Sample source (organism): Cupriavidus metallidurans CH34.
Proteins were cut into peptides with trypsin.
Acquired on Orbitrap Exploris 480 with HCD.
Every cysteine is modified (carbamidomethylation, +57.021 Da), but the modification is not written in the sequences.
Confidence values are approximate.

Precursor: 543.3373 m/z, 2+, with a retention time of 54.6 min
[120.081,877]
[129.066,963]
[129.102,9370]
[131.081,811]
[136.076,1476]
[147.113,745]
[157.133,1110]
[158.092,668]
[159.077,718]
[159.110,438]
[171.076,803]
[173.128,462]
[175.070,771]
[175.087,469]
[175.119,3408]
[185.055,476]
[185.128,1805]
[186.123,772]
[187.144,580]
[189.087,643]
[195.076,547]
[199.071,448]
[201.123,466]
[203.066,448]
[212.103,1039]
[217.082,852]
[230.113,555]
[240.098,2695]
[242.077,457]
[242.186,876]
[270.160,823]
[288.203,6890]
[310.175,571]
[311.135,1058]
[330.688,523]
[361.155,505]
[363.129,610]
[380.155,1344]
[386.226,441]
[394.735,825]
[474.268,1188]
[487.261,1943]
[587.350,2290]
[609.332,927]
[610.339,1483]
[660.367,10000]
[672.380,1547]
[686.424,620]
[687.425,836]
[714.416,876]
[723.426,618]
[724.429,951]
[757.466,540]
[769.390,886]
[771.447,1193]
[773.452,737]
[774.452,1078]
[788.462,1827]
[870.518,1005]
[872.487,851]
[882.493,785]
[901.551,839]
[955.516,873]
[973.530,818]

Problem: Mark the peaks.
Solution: 157.133 a2, 158.092 y1-NH3, 175.119 y1, 185.128 b2, 288.203 y2, 330.688 y6^2+, 394.735 y7^2+, 660.367 y6, 788.462 y7, 901.551 y8

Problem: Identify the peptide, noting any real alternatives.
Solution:
  LAIKPTSSIR (prob. 99%)

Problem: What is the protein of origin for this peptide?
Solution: Chorismate synthase (aroC, Q1LPA2), residues 290 to 299.